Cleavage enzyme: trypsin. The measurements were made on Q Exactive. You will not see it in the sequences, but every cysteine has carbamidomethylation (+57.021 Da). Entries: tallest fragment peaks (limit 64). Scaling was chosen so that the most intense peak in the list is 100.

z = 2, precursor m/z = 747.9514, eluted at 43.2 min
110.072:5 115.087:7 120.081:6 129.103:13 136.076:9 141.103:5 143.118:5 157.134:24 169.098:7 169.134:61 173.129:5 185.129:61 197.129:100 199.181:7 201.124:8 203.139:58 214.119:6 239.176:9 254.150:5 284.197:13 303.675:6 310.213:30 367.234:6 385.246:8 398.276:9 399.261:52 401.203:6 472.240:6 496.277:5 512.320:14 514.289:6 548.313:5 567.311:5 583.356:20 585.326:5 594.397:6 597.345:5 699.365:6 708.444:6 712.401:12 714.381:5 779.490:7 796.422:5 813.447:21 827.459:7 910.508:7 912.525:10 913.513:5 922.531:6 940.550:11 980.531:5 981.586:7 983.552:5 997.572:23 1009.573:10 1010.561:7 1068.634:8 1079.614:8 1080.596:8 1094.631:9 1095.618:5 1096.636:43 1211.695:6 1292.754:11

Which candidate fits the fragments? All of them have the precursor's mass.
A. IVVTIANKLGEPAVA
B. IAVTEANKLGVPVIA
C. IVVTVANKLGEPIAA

IAVTEANKLGVPVIA (B).

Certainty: near certain
Peak assignments:
157.13 a2
169.13 internal-VP-CO
173.13 internal-VT-CO
185.13 b2
197.13 internal-VP
201.12 internal-VT
203.14 y2
254.15 internal-GVP
284.20 b3
310.21 internal-PVI
367.23 b4-H2O
385.25 b4
398.28 internal-KLGV
399.26 y4
401.20 internal-AVTE
496.28 b5-H2O
514.29 b5
567.31 b6-H2O
585.33 b6
597.35 b12++
699.37 b7
779.49 y8-NH3
827.46 b8
922.53 b9-H2O
940.55 b9
980.53 b10-NH3
997.57 b10
1079.61 b11-NH3
1096.64 b11
1211.70 y12
1292.75 b13